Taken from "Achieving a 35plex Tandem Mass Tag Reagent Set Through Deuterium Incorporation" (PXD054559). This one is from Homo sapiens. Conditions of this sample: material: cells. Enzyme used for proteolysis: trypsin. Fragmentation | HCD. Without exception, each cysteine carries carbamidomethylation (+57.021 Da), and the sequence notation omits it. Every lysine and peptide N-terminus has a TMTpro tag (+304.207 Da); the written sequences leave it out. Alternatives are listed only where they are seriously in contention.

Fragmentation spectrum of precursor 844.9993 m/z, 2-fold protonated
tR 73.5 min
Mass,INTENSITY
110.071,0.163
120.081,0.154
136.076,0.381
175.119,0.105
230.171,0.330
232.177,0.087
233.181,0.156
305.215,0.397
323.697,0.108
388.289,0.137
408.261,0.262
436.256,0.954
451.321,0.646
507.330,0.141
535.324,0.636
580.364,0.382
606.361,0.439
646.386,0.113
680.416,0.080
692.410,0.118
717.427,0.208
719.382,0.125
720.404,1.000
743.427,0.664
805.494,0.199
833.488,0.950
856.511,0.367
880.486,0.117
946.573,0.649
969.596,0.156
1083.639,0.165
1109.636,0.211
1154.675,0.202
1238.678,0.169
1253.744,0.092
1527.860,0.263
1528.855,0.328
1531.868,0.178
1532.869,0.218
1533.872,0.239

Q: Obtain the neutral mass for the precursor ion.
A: Multiplying (m/z − 1.00728) by 2 gives a neutral mass of 1687.984 Da.

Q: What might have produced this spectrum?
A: MVANLLYEK
ID confidence: confident, 99%

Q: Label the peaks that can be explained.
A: 720.404: b4+, 436.256: b1+, 833.488: b5+, 743.427: y3+, 946.573: b6+, 451.321: y1+, 535.324: b2+, 606.361: b3+, 305.215: whole tag, 580.364: y2+, 136.076: imm Y, 856.511: y4+, 408.261: a1+, 1109.636: b7+, 1154.675: y7+, 805.494: a5+, 1238.678: b8+, 1083.639: y6+, 969.596: y5+, 507.330: a2+, 692.410: a4+, 1253.744: y8+